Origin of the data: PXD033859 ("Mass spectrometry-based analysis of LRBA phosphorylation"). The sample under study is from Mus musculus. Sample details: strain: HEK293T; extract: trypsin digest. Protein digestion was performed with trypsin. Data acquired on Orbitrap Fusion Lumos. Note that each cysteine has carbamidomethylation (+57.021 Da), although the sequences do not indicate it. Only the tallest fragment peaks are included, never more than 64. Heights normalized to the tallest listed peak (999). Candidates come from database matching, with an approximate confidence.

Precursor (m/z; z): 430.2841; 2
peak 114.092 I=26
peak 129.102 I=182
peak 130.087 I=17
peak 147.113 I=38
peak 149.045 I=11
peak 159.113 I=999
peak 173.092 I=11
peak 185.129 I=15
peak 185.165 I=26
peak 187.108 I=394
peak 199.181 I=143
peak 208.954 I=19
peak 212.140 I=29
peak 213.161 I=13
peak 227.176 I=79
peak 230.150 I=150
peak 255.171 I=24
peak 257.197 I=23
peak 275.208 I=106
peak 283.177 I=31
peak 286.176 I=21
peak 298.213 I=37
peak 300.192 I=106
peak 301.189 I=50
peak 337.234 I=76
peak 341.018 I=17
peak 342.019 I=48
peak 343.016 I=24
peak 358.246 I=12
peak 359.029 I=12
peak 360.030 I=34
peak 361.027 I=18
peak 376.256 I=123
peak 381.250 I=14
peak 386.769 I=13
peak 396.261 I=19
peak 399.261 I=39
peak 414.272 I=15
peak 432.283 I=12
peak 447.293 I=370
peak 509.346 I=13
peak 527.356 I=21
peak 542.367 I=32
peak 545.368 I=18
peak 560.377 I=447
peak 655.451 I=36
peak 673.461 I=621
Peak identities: 147.113 = y1+ +K; 275.208 = y2+ +K; 376.256 = y3+ +T; 447.293 = y4+ +A; 560.377 = y5+ +I; 673.461 = y6+ +I; 337.234 = y6++; 386.769 = y7++ +V; 187.108 = b2+ +SV; 300.192 = b3+ +I; 129.102 = y1-H2O+; 130.087 = y1-NH3+; 257.197 = y2-H2O+; 358.246 = y3-H2O+; 542.367 = y5-H2O+; 655.451 = y6-H2O+; 159.113 = a2+; 173.092 = internal-AT; 185.129 = internal-IA; 185.165 = internal-VI-CO; 199.181 = internal-II-CO; 212.140 = internal-TK-H2O; 213.161 = internal-VI; 227.176 = internal-II; 230.150 = internal-TK; 283.177 = internal-ATK-H2O; 286.176 = internal-IAT; 298.213 = internal-IIA; 301.189 = internal-ATK; 399.261 = internal-IIAT; 414.272 = internal-IATK
Putative peptide: SVIIATKK, 0.99
Modifications: none; Molecular formula: C39H74N10O11; Precursor mass error: -0.2 ppm; Intensity explained: 93%; Backbone bonds with an ion: 7 of 7; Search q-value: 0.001; Source protein: Lipopolysaccharide-responsive and beige-like anchor protein (Lrba, Q9ESE1); Protein positions: 1728-1735; Organism: Mus musculus; Observed mass: 858.554 Da; Order not fixed by the main ion series: none